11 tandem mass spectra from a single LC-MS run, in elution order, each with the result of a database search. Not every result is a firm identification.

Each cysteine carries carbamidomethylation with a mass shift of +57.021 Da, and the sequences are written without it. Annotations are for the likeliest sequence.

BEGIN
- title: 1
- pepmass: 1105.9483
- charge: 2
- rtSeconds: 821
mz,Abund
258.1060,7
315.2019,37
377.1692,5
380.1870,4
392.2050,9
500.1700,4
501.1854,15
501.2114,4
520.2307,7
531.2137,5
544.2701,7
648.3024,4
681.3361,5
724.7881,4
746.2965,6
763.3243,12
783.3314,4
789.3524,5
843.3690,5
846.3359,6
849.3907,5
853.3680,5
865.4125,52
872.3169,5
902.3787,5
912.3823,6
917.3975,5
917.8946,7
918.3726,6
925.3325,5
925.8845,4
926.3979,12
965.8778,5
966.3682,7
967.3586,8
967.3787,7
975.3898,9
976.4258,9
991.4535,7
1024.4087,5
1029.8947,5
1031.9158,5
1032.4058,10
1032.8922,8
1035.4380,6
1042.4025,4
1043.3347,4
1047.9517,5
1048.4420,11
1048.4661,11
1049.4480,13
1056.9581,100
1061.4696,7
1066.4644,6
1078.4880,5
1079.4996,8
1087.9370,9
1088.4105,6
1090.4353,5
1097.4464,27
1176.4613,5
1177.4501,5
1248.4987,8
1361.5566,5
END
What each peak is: {"y3": 315.20, "y5": 544.27, "y6": 681.34, "y8": 865.41, "y9": 1032.41, "y11": 1176.46, "y13": 1361.56, "y14^2+": 724.79, "y16^2+": 846.34, "y19^2+": 1024.41, "b4": 520.23, "b5": 648.30, "b6": 763.32, "b9": 1035.44, "b19^2+": 1032.89, "y10-H3PO4": 991.45, "y11-H3PO4": 1078.49, "y18-H3PO4^2+": 925.88, "y18-H2O^2+": 965.88, "y18-NH3^2+": 966.37, "b6-NH3": 746.30, "b12-H3PO4": 1248.50, "precursor-H3PO4^2+": 1056.96, "precursor-NH3^2+": 1097.45, "internal-QE": 258.11}
Top hit: YVQEQDSGQSGS[+79.9663]PSHNDPAK (almost certain, 98%)
Calculated monoisotopic mass: 2209.8913 Da; Bonds covered: 12 of 19; Taxon: Homo sapiens

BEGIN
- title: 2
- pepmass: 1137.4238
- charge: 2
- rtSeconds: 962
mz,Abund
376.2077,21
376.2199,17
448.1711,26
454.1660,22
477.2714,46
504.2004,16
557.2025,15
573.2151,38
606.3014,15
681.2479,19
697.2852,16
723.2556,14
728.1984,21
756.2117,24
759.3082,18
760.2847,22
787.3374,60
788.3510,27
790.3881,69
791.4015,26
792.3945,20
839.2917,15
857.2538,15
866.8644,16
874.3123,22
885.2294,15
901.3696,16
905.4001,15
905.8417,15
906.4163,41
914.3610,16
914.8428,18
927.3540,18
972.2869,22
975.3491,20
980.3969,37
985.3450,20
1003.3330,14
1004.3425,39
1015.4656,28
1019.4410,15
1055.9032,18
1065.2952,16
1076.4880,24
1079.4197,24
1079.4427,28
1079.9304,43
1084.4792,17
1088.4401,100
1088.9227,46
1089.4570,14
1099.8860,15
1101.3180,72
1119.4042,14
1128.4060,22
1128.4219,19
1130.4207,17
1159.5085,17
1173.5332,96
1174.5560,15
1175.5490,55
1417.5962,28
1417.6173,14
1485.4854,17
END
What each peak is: {"y3": 376.22, "y4": 477.27, "y5": 606.30, "y7": 790.39, "y10": 1076.49, "y11": 1173.53, "y13": 1417.62, "y17^2+": 914.36, "b5": 504.20, "b8": 857.25, "b9": 972.29, "b10": 1101.32, "y17-NH3^2+": 905.84, "y19-H3PO4^2+": 980.40, "b6-H3PO4": 573.22, "b9-H3PO4": 874.31, "b10-H3PO4": 1003.33, "precursor-H3PO4^2+": 1088.44, "precursor-H2O^2+": 1128.42}
Top hit: SETEGS[+79.9663]GEDEPGNDPSETTQK (more likely than not, 75%); alternatively SET[+79.9663]EGSGEDEPGNDPSETTQK (less likely, 10%); alternatively S[+79.9663]ETEGSGEDEPGNDPSETTQK (less likely, 10%)
Taxon: Homo sapiens

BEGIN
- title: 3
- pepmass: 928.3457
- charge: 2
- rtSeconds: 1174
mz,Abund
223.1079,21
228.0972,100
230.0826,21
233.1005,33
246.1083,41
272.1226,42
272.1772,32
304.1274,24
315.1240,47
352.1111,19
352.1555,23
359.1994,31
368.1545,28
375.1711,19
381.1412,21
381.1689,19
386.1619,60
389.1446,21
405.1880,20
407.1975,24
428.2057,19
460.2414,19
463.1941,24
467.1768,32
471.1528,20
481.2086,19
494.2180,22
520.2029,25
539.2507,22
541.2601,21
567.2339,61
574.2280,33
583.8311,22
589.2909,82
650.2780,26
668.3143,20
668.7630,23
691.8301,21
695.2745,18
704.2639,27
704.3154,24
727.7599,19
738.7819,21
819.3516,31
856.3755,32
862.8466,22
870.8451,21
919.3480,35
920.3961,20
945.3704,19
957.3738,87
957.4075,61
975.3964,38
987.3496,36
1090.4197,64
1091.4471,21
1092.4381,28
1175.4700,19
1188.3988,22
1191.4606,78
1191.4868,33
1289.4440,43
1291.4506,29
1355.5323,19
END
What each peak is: {"y3": 359.20, "y4": 460.24, "y5": 589.29, "y6": 704.32, "y7": 819.35, "y10": 1188.40, "y11": 1289.44, "b3": 246.11, "b6": 567.23, "y9-H3PO4": 975.40, "y10-H3PO4": 1090.42, "y11-H3PO4": 1191.49, "b3-H2O": 228.10, "b5-H2O": 386.16, "b7-H2O": 650.28, "precursor-H2O^2+": 919.35, "internal-SYTD": 467.18}
Top hit: SSAASYTDSS[+79.9663]DDETSPR (about even, 60%); alternatively SSAASYTDS[+79.9663]SDDETSPR (about even, 40%)
Taxon: Homo sapiens

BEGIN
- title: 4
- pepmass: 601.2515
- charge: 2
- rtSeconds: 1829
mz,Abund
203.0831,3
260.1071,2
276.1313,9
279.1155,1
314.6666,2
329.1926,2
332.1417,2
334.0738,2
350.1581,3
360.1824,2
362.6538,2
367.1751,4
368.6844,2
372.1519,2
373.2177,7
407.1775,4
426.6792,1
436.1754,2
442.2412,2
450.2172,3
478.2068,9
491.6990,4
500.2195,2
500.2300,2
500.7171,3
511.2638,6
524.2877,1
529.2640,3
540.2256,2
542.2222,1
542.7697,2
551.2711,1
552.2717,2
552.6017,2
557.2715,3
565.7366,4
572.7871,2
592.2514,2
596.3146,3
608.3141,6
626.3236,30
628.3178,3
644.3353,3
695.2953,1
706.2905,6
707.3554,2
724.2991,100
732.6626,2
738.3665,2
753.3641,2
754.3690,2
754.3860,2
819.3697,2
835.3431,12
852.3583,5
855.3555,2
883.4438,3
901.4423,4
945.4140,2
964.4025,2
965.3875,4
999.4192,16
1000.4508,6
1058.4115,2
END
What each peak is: {"y3": 373.22, "y4": 540.23, "y6": 724.30, "y6^2+": 362.65, "y7": 852.36, "y7^2+": 426.68, "y8": 999.42, "y8^2+": 500.22, "y9^2+": 565.74, "b2": 203.08, "b3": 350.16, "b4": 478.21, "y4-H3PO4": 442.24, "y5-H3PO4": 529.26, "y6-H3PO4": 626.32, "y6-H2O": 706.29, "y7-H3PO4": 754.39, "y7-NH3": 835.34, "y8-H3PO4": 901.44, "y8-NH3^2+": 491.70, "b3-H2O": 332.14, "a4": 450.22, "precursor-H3PO4^2+": 552.27, "precursor-H2O^2+": 592.25, "internal-FQ": 276.13, "internal-MF": 279.12}
Top hit: AMFQPSS[+79.9663]PTR (highly likely, 95%)
Calculated monoisotopic mass: 1200.4999 Da; Bonds covered: 6 of 9; Taxon: Homo sapiens

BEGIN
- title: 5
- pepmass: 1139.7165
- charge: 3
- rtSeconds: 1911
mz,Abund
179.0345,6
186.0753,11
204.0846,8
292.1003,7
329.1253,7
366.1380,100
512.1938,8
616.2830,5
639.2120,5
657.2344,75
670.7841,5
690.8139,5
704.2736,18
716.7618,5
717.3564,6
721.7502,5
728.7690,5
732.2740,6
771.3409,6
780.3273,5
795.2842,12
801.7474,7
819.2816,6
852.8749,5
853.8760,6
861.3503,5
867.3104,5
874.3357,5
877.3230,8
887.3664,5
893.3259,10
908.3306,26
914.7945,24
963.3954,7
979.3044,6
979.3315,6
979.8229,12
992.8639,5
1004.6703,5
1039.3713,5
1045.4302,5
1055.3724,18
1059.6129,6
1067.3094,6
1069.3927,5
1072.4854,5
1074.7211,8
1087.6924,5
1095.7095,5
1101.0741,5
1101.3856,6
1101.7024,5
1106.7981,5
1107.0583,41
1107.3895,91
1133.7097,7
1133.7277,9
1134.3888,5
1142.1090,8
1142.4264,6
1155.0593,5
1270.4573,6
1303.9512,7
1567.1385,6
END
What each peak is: {"y4": 657.23, "y12^2+": 801.75, "y14^2+": 914.79, "y15^2+": 979.33, "b3": 329.13, "b14^2+": 795.28, "b16^2+": 908.33, "y5-H3PO4": 616.28, "b13-H2O^2+": 721.75, "precursor-H3PO4^3+": 1107.06, "precursor-H2O^3+": 1133.71, "precursor-H3PO4^3+ isotope": 1107.39}
Top hit: CPAPGDTQHS[+79.9663]EEAEPEPS[+79.9663]QEAES[+79.9663]GS[+79.9663]WER (less likely, 20%); alternatively CPAPGDT[+79.9663]QHSEEAEPEPS[+79.9663]QEAES[+79.9663]GS[+79.9663]WER (less likely, 10%); alternatively something else (more likely than not, 70%)

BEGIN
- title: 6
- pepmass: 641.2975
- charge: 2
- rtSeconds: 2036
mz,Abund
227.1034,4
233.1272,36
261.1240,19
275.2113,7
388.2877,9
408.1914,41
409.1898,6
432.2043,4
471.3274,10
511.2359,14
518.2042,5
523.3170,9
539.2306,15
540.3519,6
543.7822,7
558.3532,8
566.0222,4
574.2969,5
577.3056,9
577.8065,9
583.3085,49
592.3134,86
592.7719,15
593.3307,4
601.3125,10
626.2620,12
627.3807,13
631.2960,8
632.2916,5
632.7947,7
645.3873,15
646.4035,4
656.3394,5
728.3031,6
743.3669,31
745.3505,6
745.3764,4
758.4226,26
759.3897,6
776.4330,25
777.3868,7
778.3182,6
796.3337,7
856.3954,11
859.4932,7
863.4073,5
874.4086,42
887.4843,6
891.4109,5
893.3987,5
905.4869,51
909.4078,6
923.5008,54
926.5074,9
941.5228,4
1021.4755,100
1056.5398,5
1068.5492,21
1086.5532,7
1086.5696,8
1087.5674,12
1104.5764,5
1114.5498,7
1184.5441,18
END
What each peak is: {"y2": 275.21, "y3": 388.29, "y5": 656.34, "y6": 743.37, "y7": 874.41, "y8": 1021.48, "y8^2+": 511.24, "y9": 1184.54, "y9^2+": 592.77, "b2": 261.12, "b3": 408.19, "b4": 539.23, "b5": 626.26, "y4-H3PO4": 471.33, "y5-H3PO4": 558.35, "y6-H3PO4": 645.39, "y7-H3PO4": 776.43, "y7-H2O": 856.40, "y8-H3PO4": 923.50, "y9-H3PO4": 1086.57, "y9-H3PO4^2+": 543.78, "b7-H3PO4": 796.33, "b8-H3PO4": 909.41, "a2": 233.13, "precursor-H3PO4^2+": 592.31, "precursor-H2O^2+": 632.29, "precursor-NH3^2+": 632.79}
Top hit: PYFMSST[+79.9663]LKK (more likely than not, 70%); alternatively PYFMSS[+79.9663]TLKK (less likely, 30%)
Taxon: Homo sapiens

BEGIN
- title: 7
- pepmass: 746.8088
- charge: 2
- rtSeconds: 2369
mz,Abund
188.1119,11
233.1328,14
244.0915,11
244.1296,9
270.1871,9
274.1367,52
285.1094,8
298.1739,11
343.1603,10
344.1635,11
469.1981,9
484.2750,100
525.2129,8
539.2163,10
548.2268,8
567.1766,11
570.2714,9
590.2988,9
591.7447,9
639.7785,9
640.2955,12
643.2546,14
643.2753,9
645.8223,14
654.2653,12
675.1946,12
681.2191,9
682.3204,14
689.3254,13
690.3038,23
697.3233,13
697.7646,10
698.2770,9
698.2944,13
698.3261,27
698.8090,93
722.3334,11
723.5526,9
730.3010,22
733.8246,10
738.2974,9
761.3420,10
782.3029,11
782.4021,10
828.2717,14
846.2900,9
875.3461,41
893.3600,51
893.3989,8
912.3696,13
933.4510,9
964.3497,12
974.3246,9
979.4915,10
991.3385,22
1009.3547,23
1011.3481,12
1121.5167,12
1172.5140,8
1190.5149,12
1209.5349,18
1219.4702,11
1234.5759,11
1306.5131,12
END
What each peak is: {"y3": 274.14, "y5": 484.28, "b9": 846.29, "b10": 1009.35, "b12": 1219.47, "b13": 1306.51, "b3-H3PO4": 244.09, "b4-H3PO4": 343.16, "b6-H2O": 567.18, "b9-H2O": 828.27, "b10-H2O": 991.34, "b12-H3PO4": 1121.52, "precursor-NH3^2+": 738.30, "internal-VGS": 244.13, "internal-PIS": 298.17}
Top hit: SSS[+79.9663]VGSSSSYPISPA (less likely, 30%); alternatively SSSVGS[+79.9663]SSSYPISPA (less likely, 25%); alternatively SS[+79.9663]SVGSSSSYPISPA (less likely, 10%); alternatively S[+79.9663]SSVGSSSSYPISPA (less likely, 10%); alternatively something else (less likely, 25%)

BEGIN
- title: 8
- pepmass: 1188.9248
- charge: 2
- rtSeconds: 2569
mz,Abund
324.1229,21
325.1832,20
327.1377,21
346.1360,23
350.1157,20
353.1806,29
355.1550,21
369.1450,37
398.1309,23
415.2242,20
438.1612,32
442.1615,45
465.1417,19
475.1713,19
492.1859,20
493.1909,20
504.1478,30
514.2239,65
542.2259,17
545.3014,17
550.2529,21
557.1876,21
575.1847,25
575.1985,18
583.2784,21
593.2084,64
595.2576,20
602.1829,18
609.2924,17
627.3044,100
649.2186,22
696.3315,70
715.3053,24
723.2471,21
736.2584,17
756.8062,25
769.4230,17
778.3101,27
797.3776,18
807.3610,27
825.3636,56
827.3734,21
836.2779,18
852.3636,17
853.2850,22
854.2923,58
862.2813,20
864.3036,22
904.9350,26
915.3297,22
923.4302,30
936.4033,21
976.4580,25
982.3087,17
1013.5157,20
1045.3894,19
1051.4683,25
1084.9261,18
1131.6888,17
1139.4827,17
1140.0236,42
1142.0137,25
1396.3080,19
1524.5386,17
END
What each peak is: {"y3": 350.12, "y4": 465.14, "y6": 593.21, "y8": 853.29, "y9": 982.31, "b5": 514.22, "b6": 627.30, "b13": 1524.54, "y5-H2O": 504.15, "y6-H2O": 575.20, "b4-NH3": 369.15, "b6-H2O": 609.29, "b7-H3PO4": 696.33, "b8-H3PO4": 825.36, "b10-H3PO4": 1051.47}
Top hit: AGEQQLS[+79.9663]EPEDMEMEAGDTDD (highly likely, 90%)
Calculated monoisotopic mass: 2375.8294 Da; Bonds covered: 7 of 20; Taxon: Homo sapiens

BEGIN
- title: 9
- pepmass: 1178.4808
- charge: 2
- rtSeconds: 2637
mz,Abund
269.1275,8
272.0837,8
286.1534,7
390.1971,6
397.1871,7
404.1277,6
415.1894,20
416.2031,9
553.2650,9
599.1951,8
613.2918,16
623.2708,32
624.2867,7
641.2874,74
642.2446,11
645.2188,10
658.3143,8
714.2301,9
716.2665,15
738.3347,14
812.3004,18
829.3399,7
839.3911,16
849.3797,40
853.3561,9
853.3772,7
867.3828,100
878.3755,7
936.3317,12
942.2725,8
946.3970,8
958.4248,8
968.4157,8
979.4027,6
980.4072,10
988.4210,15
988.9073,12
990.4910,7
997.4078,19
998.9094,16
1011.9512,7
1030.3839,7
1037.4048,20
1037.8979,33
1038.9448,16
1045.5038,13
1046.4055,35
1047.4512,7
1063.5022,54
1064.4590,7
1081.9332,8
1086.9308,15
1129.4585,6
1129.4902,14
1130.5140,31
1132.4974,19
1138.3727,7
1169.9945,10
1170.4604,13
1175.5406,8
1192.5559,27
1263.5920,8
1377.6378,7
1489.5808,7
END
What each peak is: {"y13": 1489.58, "b2": 286.15, "b3": 415.19, "b5": 641.29, "b6": 738.33, "b7": 867.38, "b9": 1063.50, "b10": 1192.56, "b11": 1263.59, "b12": 1377.64, "b18^2+": 1046.41, "b2-NH3": 269.13, "b3-H2O": 397.19, "b5-H2O": 623.27, "b7-H2O": 849.38, "b9-H2O": 1045.50, "b10-NH3": 1175.54, "b18-H3PO4^2+": 997.41, "b18-H2O^2+": 1037.40, "b18-NH3^2+": 1037.90, "b19-H2O^2+": 1086.93, "a5": 613.29, "a7": 839.39, "precursor-H3PO4^2+": 1129.49}
Top hit: EREPEPEPVEANS[+79.9663]EESDSVF (about even, 55%); alternatively EREPEPEPVEANSEES[+79.9663]DSVF (less likely, 30%); alternatively EREPEPEPVEANSEESDS[+79.9663]VF (less likely, 15%)
Taxon: Homo sapiens

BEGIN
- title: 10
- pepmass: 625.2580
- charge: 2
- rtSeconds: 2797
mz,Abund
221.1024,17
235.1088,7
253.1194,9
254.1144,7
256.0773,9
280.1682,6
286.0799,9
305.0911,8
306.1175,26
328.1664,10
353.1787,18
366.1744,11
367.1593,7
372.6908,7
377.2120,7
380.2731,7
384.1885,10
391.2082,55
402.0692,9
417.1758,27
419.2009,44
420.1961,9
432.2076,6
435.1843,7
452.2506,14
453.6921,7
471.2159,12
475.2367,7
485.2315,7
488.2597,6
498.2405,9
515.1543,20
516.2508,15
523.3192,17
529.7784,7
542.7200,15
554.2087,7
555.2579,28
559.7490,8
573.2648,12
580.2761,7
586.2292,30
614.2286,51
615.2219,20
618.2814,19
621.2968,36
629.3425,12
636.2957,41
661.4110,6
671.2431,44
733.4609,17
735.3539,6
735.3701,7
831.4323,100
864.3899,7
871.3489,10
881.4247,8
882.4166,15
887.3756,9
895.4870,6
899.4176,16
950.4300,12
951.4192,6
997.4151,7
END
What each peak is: {"y2": 253.12, "y6": 636.30, "y7": 735.37, "b3": 402.07, "b4": 515.15, "b5": 614.23, "b6": 671.24, "b9": 997.42, "y2-H2O": 235.11, "y6-H2O": 618.28, "y8-NH3": 831.43, "b4-H3PO4": 417.18, "b5-H3PO4": 516.25, "b6-H3PO4": 573.26, "b9-H3PO4": 899.42, "a5": 586.23, "internal-GPTQ": 384.19}
Top hit: M[+15.9949]SS[+79.9663]LVGPTQSF (about even, 50%); alternatively M[+15.9949]S[+79.9663]SLVGPTQSF (about even, 50%)
Taxon: Homo sapiens

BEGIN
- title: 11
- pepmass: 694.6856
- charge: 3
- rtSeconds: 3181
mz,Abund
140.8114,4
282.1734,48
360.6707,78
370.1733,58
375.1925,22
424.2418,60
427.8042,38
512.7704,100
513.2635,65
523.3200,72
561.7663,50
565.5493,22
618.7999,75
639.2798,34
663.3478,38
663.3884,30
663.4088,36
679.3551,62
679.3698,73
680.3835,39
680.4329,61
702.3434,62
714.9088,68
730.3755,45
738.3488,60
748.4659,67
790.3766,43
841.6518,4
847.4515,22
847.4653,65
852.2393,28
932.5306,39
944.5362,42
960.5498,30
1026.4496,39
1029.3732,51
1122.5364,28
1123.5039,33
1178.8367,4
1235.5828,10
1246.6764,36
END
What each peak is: {"y5": 639.28, "y6": 738.35, "y10": 1122.54, "y10^2+": 561.77, "y11": 1235.58, "y13^2+": 702.34, "b7": 679.37, "b9": 847.47, "b10": 960.55, "y6-H2O^2+": 360.67, "y10-H3PO4^2+": 512.77}
Top hit: PLSPANVPALPGETVTS[+79.9663]PVR (about even, 45%); alternatively something else (about even, 55%)

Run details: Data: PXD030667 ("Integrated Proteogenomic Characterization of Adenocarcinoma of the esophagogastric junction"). This sample is of Homo sapiens origin. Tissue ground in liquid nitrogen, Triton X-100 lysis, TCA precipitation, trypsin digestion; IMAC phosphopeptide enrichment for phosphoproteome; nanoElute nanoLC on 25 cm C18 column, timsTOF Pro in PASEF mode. The peptides come from proteins digested with trypsin.